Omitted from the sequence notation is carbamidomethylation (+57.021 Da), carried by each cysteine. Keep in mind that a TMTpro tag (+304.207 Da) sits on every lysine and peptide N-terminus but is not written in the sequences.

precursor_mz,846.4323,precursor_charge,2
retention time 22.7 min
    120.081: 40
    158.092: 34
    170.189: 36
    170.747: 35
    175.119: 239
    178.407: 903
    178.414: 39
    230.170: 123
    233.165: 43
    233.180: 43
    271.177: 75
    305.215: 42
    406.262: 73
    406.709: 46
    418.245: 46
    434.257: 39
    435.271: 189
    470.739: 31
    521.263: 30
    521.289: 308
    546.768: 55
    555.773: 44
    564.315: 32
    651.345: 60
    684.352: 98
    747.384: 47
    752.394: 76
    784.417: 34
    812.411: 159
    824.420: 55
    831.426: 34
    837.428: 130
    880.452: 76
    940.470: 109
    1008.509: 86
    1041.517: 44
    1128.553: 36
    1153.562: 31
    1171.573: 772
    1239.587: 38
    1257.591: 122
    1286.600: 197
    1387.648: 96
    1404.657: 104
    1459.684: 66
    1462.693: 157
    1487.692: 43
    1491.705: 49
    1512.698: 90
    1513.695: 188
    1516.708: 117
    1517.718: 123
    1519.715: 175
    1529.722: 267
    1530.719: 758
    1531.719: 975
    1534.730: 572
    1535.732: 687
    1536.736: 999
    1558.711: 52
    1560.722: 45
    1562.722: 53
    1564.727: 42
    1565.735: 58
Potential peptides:
* TDYQQTSEFIR [0.99]
Explained intensity: 31%
Backbone bonds with an ion: 10 of 10
Source protein: Cleavage and polyadenylation specificity factor subunit 3 (CPSF3, Q9UKF6)
Protein positions: 397-407
Taxon: Homo sapiens
Observed mass: 1690.850 Da
Specificity: one end was not made by the enzyme
Fragment assignments:
    120.081: 40 F immonium
    158.092: 34 y1-NH3
    170.189: 36 ?
    170.747: 35 ?
    175.119: 239 y1
    178.407: 903 ?
    178.414: 39 ?
    230.170: 123 ?
    233.165: 43 ?
    233.180: 43 ?
    271.177: 75 y2-NH3
    305.215: 42 tag ion
    406.262: 73 b1
    406.709: 46 ?
    418.245: 46 y3-NH3
    434.257: 39 ?
    435.271: 189 y3
    470.739: 31 ?
    521.263: 30 ?
    521.289: 308 b2
    546.768: 55 ?
    555.773: 44 ?
    564.315: 32 y4
    651.345: 60 y5
    684.352: 98 b3
    747.384: 47 ?
    752.394: 76 y6
    784.417: 34 a4
    812.411: 159 b4
    824.420: 55 ?
    831.426: 34 ?
    837.428: 130 precursor-H2O++
    880.452: 76 y7
    940.470: 109 b5
    1008.509: 86 y8
    1041.517: 44 b6
    1128.553: 36 b7
    1153.562: 31 y9-H2O
    1171.573: 772 y9
    1239.587: 38 b8-H2O
    1257.591: 122 b8
    1286.600: 197 y10
    1387.648: 96 ?
    1404.657: 104 b9
    1459.684: 66 ?
    1462.693: 157 ?
    1487.692: 43 ?
    1491.705: 49 ?
    1512.698: 90 ?
    1513.695: 188 ?
    1516.708: 117 ?
    1517.718: 123 ?
    1519.715: 175 ?
    1529.722: 267 ?
    1530.719: 758 ?
    1531.719: 975 ?
    1534.730: 572 ?
    1535.732: 687 ?
    1536.736: 999 ?
    1558.711: 52 ?
    1560.722: 45 ?
    1562.722: 53 ?
    1564.727: 42 ?
    1565.735: 58 ?

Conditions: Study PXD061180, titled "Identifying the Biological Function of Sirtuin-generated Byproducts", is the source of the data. Origin (species): Homo sapiens. Sample details: strain: HCT116; material: cell lysate; extract: soluble fraction after 48-58 °C heat gradient; multiplexed treatments: water control, O-acetyl-ADP-ribose, ADP-ribose, nicotinamide, NAD, AMP (1 mM each). The peptides come from proteins digested with trypsin. For these measurements the instrument was Orbitrap Fusion Lumos and fragmentation was done by HCD.